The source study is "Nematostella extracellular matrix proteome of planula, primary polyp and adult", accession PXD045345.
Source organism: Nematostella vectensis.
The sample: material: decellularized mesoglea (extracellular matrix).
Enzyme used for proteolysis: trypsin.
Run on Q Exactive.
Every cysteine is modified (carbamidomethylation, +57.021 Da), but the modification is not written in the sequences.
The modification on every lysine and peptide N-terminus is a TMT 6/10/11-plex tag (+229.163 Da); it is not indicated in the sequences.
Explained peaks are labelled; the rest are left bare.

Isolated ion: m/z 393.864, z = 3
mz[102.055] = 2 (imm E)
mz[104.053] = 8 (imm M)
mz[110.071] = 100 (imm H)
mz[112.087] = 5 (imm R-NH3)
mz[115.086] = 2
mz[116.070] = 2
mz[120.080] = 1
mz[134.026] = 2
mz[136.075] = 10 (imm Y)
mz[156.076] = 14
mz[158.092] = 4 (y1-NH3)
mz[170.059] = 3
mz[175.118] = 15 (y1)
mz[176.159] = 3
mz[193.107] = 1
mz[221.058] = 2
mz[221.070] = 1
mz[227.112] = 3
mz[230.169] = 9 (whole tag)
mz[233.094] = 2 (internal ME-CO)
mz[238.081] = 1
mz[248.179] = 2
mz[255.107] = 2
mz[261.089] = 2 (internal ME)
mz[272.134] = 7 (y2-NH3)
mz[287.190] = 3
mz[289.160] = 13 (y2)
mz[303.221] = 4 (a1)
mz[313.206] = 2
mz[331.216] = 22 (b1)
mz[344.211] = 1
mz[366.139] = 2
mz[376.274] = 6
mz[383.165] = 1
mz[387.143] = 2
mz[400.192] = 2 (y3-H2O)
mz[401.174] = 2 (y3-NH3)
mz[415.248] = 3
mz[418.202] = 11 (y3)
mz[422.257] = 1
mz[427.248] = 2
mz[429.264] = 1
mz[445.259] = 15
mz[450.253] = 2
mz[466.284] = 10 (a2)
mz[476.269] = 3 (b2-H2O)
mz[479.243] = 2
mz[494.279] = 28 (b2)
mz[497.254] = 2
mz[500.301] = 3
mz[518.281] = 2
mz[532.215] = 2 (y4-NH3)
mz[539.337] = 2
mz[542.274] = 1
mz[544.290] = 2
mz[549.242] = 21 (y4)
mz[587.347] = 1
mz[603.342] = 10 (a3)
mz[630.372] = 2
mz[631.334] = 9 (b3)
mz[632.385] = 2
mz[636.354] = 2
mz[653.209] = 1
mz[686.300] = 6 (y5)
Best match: TYHMENR 99%
Elemental formula: C47[13C]4H79N14[15N]O15S; Calculated monoisotopic mass: 1178.5705 Da; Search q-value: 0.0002; Species: Nematostella vectensis